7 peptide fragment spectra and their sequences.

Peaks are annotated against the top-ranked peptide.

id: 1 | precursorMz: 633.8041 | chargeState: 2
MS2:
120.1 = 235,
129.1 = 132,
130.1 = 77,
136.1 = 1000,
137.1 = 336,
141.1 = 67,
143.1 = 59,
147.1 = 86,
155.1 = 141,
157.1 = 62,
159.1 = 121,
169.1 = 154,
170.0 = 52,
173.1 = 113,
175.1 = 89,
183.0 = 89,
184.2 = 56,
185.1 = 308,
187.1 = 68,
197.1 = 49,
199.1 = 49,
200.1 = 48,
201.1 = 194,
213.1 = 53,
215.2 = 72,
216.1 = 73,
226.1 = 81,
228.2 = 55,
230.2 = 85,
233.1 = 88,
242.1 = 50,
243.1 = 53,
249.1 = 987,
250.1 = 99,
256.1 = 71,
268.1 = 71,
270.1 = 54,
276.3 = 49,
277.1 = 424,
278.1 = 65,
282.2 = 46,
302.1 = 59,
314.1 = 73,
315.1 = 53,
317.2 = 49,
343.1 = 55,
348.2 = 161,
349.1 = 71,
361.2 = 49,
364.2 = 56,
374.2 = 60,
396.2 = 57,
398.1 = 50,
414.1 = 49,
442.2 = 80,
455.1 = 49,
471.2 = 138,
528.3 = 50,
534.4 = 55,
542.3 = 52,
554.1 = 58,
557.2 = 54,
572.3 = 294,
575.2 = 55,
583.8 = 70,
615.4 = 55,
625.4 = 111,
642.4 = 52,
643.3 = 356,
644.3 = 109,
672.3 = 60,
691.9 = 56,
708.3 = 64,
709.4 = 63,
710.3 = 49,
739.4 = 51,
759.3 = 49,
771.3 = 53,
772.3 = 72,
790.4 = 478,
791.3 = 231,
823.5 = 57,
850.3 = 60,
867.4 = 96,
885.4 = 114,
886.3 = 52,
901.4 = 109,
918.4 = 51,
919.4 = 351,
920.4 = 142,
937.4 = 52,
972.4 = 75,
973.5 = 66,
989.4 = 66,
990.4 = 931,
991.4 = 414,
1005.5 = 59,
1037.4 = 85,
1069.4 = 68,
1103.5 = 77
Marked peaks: 185.1 y1, 414.1 y3, 471.2 y4, 572.3 y5, 643.3 y6, 790.4 y7, 919.4 y8, 990.4 y9, 1103.5 y10, 277.1 b2, 348.2 b3, 282.2 y2-H2O, 554.1 y5-H2O, 772.3 y7-H2O, 901.4 y8-H2O, 972.4 y9-H2O, 249.1 a2, 120.1 immonium F, 644.3 y6 M+1, 791.3 y7 M+1, 920.4 y8 M+1, 991.4 y9 M+1
Match: YLAEFATGNDR(+10)
Reliability: confident, 99%
Intensity explained: 48%; Order not shown by the fragments: N9-D10

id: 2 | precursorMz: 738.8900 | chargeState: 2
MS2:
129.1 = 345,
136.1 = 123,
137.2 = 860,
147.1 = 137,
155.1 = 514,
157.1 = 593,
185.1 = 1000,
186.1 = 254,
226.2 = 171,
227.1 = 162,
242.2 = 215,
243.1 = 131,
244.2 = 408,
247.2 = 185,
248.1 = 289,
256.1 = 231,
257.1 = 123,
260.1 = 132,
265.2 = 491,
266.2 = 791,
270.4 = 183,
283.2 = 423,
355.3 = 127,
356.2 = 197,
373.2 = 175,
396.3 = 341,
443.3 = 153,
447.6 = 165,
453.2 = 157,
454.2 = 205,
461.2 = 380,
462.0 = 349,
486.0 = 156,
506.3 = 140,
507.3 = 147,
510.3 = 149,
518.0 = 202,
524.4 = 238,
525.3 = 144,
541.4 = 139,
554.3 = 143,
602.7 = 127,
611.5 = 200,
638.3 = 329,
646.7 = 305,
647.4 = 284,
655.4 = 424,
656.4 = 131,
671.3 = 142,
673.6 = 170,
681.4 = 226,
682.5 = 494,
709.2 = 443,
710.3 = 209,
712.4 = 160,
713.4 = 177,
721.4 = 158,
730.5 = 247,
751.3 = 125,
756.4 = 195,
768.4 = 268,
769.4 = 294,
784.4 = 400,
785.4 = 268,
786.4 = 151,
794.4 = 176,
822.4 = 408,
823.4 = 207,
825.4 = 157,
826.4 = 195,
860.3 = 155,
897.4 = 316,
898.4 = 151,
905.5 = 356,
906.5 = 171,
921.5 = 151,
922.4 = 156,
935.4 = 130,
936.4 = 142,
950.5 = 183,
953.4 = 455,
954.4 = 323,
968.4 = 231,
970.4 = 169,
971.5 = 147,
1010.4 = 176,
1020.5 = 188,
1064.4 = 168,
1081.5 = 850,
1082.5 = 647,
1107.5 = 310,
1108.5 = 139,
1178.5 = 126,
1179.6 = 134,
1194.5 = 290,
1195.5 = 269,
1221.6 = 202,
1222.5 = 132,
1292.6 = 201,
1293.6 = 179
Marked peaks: 155.1 y1, 283.2 y2, 396.3 y3, 524.4 y4, 655.4 y5, 768.4 y6, 905.5 y7, 1020.5 y8, 1107.5 y9, 1221.6 y10, 611.5 y10^2+, 1292.6 y11, 646.7 y11^2+, 682.5 y12^2+, 185.1 b2, 256.1 b3, 709.2 b7, 822.4 b8, 953.4 b9, 1081.5 b10, 1194.5 b11, 137.2 y1-H2O, 265.2 y2-H2O, 266.2 y2-NH3, 506.3 y4-H2O, 507.3 y4-NH3, 935.4 b9-H2O, 936.4 b9-NH3, 1064.4 b10-NH3, 157.1 a2, 794.4 a8, 554.3 y9^2+ or b6-H2O, 656.4 y5 M+1, 710.3 b7 M+1, 823.4 b8 M+1, 906.5 y7 M+1, 954.4 b9 M+1, 1082.5 b10 M+1, 1108.5 y9 M+1, 1195.5 b11 M+1, 1222.5 y10 M+1, 1293.6 y11 M+1
Match: LAANSDHLMQIQK(+8)
Reliability: confident, 99%
Intensity explained: 56%; Order not shown by the fragments: none

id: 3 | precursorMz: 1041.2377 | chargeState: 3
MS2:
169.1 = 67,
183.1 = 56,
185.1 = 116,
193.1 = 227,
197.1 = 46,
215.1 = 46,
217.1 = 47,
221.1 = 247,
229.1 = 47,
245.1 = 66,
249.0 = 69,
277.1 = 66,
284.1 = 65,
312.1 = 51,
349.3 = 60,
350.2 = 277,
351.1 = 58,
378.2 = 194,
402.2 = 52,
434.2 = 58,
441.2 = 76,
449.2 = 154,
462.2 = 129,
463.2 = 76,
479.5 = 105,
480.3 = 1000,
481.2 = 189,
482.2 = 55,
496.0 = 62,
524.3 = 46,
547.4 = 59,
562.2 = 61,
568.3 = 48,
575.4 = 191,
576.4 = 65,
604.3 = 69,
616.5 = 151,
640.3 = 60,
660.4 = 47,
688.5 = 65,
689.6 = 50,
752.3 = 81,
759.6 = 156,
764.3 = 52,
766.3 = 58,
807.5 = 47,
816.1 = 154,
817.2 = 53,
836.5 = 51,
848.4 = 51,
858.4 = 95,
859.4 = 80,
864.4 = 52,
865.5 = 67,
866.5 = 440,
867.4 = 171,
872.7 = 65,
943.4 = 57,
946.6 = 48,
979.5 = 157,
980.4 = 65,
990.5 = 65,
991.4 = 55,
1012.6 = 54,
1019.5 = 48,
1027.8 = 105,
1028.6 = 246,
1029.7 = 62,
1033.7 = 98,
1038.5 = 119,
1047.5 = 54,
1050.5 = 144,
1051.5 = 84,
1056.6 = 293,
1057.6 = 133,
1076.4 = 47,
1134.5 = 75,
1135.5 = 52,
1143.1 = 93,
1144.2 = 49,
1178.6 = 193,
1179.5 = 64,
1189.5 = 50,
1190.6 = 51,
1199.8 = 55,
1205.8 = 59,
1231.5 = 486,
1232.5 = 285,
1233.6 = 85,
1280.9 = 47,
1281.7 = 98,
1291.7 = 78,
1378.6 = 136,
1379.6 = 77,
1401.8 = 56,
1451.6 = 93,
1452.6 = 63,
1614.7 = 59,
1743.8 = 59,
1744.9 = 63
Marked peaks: 185.1 y1, 480.3 y4, 836.5 y8, 990.5 y10, 1047.5 y11, 524.3 y11^2+, 1134.5 y12, 1231.5 y13, 616.5 y13^2+, 1378.6 y14, 1033.7 y21^2+, 462.2 b4, 575.4 b5, 858.4 b8, 1056.6 b10, 759.6 b15^2+, 816.1 b16^2+, 1743.8 b17, 872.7 b17^2+, 434.2 a4, 1028.6 a10, 1038.5 b10-H2O or b20^2+, 481.2 y4 M+1, 576.4 b5 M+1, 1057.6 b10 M+1, 1135.5 y12 M+1, 1232.5 y13 M+1, 1379.6 y14 M+1, 1744.9 b17 M+1
Match: VR(+10)PVLPGEPTPPPGLLLFPSGPGGPSDPPTR(+10)
Reliability: confident, 99%
Intensity explained: 44%; Order not shown by the fragments: V1-V4, P6-E8, P9-T10, P11-L15, P22-G23, G24-D27, P28-T30

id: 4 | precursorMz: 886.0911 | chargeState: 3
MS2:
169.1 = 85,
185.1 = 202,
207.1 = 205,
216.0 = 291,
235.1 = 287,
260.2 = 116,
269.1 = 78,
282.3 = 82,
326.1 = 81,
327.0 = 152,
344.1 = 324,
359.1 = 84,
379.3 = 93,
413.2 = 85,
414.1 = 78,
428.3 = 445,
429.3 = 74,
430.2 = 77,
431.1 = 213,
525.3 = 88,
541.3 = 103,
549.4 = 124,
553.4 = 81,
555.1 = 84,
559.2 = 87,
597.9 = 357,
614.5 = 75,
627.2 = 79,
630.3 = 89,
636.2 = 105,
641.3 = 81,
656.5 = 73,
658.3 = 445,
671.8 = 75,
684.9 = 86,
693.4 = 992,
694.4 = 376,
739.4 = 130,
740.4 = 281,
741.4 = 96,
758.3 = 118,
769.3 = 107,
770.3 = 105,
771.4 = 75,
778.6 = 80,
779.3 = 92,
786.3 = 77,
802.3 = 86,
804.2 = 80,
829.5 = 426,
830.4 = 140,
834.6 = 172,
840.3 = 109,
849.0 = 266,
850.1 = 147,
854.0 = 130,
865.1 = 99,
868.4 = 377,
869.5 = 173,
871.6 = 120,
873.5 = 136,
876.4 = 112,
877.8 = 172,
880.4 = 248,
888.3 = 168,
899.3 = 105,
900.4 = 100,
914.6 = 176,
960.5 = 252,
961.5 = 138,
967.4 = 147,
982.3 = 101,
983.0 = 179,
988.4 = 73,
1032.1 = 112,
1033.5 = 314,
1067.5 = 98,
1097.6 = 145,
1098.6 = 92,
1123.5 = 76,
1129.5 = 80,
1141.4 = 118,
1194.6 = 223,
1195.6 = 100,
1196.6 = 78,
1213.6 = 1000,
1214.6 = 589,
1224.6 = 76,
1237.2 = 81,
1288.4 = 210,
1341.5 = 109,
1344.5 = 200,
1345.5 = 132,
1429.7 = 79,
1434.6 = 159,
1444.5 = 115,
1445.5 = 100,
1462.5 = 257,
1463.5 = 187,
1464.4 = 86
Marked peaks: 185.1 y1, 428.3 y4, 525.3 y5, 693.4 y7, 829.5 y8, 960.5 y9, 1097.6 y10, 549.4 y10^2+, 1194.6 y11, 597.9 y11^2+, 641.3 y12^2+, 684.9 y13^2+, 758.3 y14^2+, 630.3 b5, 359.1 b6^2+, 967.4 b8, 1141.4 b10, 849.0 b15^2+, 914.6 b16^2+, 982.3 b17^2+, 207.1 b2-NH3, 786.3 b7-H2O, 1123.5 b10-H2O, 1444.5 b13-H2O, 880.4 prec-H2O^3+, 429.3 y4 M+1, 694.4 y7 M+1, 830.4 y8 M+1, 961.5 y9 M+1, 1098.6 y10 M+1, 1195.6 y11 M+1, 1445.5 b13-H2O M+1
Match: GR(+10)ENYSSYSSFSSPHMK(+8)PAPVGSR(+10)
Reliability: confident, 99%
Intensity explained: 37%; Order not shown by the fragments: G1-Y5, S7-Y8, P18-A19, V21-S23

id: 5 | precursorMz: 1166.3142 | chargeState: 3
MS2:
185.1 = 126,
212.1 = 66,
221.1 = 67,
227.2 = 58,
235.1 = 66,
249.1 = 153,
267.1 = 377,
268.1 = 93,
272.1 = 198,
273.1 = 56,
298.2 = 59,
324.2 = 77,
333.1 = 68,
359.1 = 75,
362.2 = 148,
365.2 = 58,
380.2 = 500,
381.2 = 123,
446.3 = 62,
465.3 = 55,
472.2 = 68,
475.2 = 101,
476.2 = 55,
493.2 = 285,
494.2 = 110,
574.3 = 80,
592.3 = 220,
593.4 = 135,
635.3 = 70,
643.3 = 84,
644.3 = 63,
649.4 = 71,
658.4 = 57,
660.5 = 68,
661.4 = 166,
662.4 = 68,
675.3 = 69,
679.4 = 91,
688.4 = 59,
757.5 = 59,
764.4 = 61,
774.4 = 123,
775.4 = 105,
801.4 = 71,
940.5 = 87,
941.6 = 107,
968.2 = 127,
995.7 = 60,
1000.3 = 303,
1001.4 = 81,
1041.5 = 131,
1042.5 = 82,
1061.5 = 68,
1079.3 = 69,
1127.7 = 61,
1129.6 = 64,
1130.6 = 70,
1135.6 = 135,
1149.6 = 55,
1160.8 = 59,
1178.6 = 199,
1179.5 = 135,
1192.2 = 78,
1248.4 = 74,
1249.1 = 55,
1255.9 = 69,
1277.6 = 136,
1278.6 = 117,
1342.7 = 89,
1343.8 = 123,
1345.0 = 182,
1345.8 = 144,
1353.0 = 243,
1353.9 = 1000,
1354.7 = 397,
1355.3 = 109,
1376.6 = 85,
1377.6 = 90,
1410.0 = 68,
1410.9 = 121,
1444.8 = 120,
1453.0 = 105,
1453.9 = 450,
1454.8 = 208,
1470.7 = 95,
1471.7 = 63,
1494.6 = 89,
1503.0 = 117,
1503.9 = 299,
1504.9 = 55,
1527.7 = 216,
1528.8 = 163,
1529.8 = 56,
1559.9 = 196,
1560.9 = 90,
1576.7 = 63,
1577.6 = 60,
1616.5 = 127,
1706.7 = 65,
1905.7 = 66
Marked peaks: 185.1 y1, 635.3 y5, 940.5 y8, 1041.5 y9, 1178.6 y10, 1277.6 y11, 1376.6 y12, 1576.7 y14, 1135.6 y20^2+, 1248.4 y22^2+, 1353.0 y24^2+, 1410.0 y25^2+, 1503.0 y27^2+, 267.1 b2, 380.2 b3, 493.2 b4, 592.3 b5, 679.4 b6, 1342.7 b12, 688.4 y6-H2O, 249.1 b2-H2O, 362.2 b3-H2O, 475.2 b4-H2O, 574.3 b5-H2O, 661.4 b6-H2O, 774.4 b7-H2O, 995.7 b18-H2O^2+, 465.3 a4, 381.2 b3 M+1, 494.2 b4 M+1, 662.4 b6-H2O M+1, 1042.5 y9 M+1, 1179.5 y10 M+1, 1278.6 y11 M+1, 1377.6 y12 M+1, 1577.6 y14 M+1
Match: EHLLVSIPLLINHLQAESIVVHTYAAHALER(+10)
Reliability: confident, 99%
Intensity explained: 38%; Order not shown by the fragments: E1-H2, P8-L9, H13-E17, S18-I19, Y24-A26, H27-E30

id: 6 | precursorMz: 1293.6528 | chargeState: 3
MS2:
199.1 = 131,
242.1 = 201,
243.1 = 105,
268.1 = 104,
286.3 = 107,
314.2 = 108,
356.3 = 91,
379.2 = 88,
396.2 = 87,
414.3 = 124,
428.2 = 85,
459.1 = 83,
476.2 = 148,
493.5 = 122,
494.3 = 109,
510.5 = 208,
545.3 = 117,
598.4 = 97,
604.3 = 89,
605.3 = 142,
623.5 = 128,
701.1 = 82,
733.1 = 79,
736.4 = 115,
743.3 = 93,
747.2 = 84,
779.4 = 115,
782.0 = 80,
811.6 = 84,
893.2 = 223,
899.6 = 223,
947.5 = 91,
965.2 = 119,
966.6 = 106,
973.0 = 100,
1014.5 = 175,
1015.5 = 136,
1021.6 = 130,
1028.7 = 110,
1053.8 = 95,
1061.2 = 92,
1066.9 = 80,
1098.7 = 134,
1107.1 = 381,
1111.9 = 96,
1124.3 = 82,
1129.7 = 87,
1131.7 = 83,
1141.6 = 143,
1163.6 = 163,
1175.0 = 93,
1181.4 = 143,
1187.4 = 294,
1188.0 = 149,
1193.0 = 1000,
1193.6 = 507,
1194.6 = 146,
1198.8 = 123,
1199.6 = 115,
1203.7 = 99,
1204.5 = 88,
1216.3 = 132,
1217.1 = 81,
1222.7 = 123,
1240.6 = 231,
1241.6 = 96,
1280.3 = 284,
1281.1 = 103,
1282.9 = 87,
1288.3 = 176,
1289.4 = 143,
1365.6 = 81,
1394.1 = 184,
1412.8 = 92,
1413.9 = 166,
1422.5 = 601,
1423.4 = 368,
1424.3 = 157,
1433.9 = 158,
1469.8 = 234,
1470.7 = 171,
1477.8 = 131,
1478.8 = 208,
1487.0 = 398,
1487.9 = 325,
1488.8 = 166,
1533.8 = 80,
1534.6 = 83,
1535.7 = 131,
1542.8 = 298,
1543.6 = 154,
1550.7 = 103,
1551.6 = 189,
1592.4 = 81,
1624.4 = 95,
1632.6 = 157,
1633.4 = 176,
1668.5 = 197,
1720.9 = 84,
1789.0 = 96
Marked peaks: 268.1 y2, 396.2 y3, 510.5 y4, 623.5 y5, 736.4 y6, 899.6 y7, 1014.5 y8, 1240.6 y10, 1412.8 y12, 1469.8 y13, 1720.9 y15, 965.2 y17^2+, 1021.6 y18^2+, 1163.6 y21^2+, 1198.8 y22^2+, 1280.3 y23^2+, 1365.6 y25^2+, 1394.1 y26^2+, 1422.5 y27^2+, 1487.0 y28^2+, 1550.7 y29^2+, 1632.6 y30^2+, 1193.0 y34^3+, 545.3 b6, 779.4 b8, 605.3 y5-H2O, 1222.7 y10-H2O, 199.1 b2-H2O or y3^2+, 1015.5 y8 M+1, 1241.6 y10 M+1, 1470.7 y13 M+1
Match: DTSPGSAYQEGGGLYALGLIHANHGGDIIDYLLNQLK(+8)
Reliability: confident, 99%
Intensity explained: 39%; Order not shown by the fragments: D1-S3, P4-S6, G13-L14, L17-L19, H21-A22, N23-H24, G26-D27, L36-K37

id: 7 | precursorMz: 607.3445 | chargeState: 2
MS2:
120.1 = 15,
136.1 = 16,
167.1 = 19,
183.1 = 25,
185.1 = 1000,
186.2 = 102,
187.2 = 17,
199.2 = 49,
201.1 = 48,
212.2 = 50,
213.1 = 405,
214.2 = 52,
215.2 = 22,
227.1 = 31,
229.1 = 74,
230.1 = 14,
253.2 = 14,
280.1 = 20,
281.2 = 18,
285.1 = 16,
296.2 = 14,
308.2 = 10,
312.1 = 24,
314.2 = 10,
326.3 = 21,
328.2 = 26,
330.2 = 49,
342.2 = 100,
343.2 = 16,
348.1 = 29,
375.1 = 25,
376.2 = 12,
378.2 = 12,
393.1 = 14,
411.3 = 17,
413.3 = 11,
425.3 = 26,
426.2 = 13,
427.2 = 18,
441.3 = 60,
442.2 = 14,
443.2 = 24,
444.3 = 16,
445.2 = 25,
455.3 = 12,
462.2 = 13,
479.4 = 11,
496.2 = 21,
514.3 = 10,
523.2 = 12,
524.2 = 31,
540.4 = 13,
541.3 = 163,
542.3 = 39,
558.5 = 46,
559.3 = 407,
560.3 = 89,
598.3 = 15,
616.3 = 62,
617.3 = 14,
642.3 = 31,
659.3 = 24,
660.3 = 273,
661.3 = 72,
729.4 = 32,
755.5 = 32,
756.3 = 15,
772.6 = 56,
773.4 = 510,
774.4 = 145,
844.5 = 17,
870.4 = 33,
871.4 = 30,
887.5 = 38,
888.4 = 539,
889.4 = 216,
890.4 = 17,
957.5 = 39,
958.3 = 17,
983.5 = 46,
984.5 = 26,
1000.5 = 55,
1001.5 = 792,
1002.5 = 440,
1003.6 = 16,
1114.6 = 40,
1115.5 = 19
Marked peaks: 348.1 y2, 559.3 y4, 660.3 y5, 773.4 y6, 888.4 y7, 1001.5 y8, 1114.6 y9, 213.1 b2, 326.3 b3, 441.3 b4, 330.2 y2-H2O, 445.2 y3-NH3, 541.3 y4-H2O, 642.3 y5-H2O, 755.5 y6-H2O, 870.4 y7-H2O, 983.5 y8-H2O, 185.1 y1 or a2, 442.2 b4 M+1, 560.3 y4 M+1, 661.3 y5 M+1, 756.3 y6-H2O M+1, 774.4 y6 M+1, 889.4 y7 M+1, 1002.5 y8 M+1, 1115.5 y9 M+1
Match: VILDLTPNYR(+10)
Reliability: confident, 99%
Intensity explained: 77%; Order not shown by the fragments: P7-N8, Y9-R10

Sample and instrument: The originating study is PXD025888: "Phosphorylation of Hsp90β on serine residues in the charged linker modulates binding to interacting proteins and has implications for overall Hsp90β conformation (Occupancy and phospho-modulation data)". organism=Homo sapiens. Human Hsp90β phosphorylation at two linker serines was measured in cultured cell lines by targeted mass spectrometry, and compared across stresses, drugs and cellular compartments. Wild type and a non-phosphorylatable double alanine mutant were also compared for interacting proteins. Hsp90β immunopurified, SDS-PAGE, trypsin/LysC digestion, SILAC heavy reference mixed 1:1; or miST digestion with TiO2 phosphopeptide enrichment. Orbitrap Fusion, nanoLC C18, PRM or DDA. The mass spectrometer used for acquisition was Orbitrap Fusion. Fragment masses are of low resolution, good to about 0.5 m/z.